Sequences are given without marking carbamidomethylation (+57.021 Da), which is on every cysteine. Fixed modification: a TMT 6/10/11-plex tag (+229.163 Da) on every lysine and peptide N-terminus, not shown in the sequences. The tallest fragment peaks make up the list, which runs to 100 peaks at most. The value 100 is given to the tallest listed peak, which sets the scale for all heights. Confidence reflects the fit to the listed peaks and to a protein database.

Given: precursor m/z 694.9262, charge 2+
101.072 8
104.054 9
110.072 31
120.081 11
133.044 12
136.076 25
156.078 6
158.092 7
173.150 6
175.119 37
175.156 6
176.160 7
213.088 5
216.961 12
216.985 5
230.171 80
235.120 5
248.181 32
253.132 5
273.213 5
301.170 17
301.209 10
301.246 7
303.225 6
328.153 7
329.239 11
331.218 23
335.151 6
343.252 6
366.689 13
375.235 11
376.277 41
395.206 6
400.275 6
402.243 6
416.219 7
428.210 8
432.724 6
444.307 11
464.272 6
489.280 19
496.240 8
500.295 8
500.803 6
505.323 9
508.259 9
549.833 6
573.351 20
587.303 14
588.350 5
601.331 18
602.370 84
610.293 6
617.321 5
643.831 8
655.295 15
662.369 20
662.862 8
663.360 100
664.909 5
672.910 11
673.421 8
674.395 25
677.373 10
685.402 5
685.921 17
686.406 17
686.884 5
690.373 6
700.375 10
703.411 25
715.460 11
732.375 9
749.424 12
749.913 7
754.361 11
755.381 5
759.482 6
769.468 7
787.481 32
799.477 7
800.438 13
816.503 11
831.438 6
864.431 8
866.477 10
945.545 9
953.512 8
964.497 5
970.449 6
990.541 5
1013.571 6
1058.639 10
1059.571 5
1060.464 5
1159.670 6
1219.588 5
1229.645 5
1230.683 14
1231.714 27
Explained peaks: 230.17 intact tag; 303.23 a1; 331.22 b1; 376.28 y1; 444.31 b2; 464.27 y6-H2O^2; 505.32 y2; 573.35 b3; 602.37 y3; 674.40 b4; 685.92 precursor-H2O^2; 686.41 precursor-NH3^2; 715.46 y4; 759.48 a5; 769.47 b5-H2O; 787.48 b5; 799.48 y5-NH3; 816.50 y5; 945.55 y6; 1013.57 b7; 1058.64 y7
Potential peptides:
  TLETLPEK - 0.99
Modified residues: only the fixed ones; Elemental formula: C57[13C]8H111N11[15N]2O19; Intensity explained: 33%; Bond coverage: 7 of 7; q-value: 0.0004; Protein match: Porphobilinogen deaminase (Hmbs, P19356); Taxon: Rattus norvegicus; Neutral mass: 1387.838 Da; Stretches of unproven order: none

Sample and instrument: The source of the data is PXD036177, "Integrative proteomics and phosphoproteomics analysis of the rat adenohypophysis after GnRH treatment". The biological material was derived from Rattus norvegicus. Sample details: material: adenohypophysis; multiplexed conditions: negative control and GnRH (gonadorelin) treated. Proteolysis was carried out with trypsin. Spectra were recorded on Q Exactive HF using HCD fragmentation.